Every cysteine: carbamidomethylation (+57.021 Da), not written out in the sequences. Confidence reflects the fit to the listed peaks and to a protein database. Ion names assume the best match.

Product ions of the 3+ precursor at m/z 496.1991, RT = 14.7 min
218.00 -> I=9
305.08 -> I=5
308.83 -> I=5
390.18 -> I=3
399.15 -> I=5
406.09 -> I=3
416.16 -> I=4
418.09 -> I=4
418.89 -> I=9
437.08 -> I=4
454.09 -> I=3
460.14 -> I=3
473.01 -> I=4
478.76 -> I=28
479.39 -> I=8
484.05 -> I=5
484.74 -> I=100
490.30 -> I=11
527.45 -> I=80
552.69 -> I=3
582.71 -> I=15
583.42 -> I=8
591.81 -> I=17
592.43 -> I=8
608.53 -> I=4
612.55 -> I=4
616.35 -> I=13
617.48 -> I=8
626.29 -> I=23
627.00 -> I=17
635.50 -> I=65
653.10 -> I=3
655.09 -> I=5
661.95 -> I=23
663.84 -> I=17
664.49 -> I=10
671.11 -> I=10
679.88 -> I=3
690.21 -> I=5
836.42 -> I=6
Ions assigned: 218.00: b2 or y2; 305.08: b3; 308.83: y5²⁺; 390.18: y6²⁺; 416.16: b4-H2O; 418.89: y7²⁺; 479.39: y4; 527.45: y9²⁺; 582.71: y10-H2O²⁺; 591.81: y10²⁺; 616.35: y5; 626.29: b11-H2O²⁺ or y11-H2O²⁺; 635.50: y11²⁺ or b11²⁺; 661.95: b12-H2O²⁺; 663.84: y12²⁺; 671.11: b12²⁺; 690.21: b7-H2O; 836.42: y7
Proposed peptides:
- CGSEGCGYHNFAK [firm]
Calculated mass: 1485.5765 Da
Backbone bonds with an ion: 8 of 12
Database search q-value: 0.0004
Neutral mass: 1485.575 Da
Residues the ladder does not order: G2-S3, G5-C6, N10-A12

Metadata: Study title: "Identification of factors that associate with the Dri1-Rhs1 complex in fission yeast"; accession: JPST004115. Origin (species): Schizosaccharomyces pombe. Sample conditions: treatment: Dri1-Rhs1 complex pull-down. Proteolysis: trypsin. Measurements were performed with LTQ Orbitrap as the instrument. Low-resolution MS/MS; allow 0.5 m/z on fragment masses.